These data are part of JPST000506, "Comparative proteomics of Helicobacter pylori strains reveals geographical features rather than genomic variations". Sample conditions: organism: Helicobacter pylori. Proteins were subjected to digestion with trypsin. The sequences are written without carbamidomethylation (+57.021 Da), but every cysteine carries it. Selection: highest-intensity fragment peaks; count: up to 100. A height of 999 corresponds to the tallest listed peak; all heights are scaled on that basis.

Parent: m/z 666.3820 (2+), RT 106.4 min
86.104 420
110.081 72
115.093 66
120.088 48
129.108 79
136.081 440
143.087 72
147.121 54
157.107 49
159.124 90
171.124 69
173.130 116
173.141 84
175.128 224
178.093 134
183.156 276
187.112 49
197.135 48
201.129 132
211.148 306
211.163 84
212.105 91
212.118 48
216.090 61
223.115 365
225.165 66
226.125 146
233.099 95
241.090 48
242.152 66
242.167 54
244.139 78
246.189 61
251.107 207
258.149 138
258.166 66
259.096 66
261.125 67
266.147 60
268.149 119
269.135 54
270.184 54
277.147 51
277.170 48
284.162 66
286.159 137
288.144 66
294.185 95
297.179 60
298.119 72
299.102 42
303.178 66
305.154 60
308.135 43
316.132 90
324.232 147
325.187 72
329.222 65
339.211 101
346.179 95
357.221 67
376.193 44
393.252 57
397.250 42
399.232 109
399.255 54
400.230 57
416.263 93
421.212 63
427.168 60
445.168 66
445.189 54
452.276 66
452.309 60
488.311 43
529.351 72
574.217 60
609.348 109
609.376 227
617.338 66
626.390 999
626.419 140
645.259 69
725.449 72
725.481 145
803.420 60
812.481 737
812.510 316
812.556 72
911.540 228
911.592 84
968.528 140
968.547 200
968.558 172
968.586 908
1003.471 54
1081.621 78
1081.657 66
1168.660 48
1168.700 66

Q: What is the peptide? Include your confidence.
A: YSVGISVPLIQR
Confidence: 99%

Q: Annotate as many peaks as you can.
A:
  157.107 y1-H2O
  223.115 a2
  233.099 b2-H2O
  251.107 b2
  258.149 int GIS
  266.147 int SVP-H2O
  270.184 int VGI
  284.162 int SVP
  286.159 y2-NH3
  303.178 y2
  324.232 int PLI
  397.250 int ISVP
  399.232 y3-NH3
  400.230 y3-NH3 iso1
  416.263 y3
  529.351 y4
  609.376 y5-NH3
  626.390 y5
  725.481 y6
  803.420 b8
  812.510 y7
  1081.657 y10
  1168.700 y11

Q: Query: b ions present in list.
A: b2 and b8.

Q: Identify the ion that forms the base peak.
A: m/z 626.390, ion y5, the last 5 residues (PLIQR), charge 1+.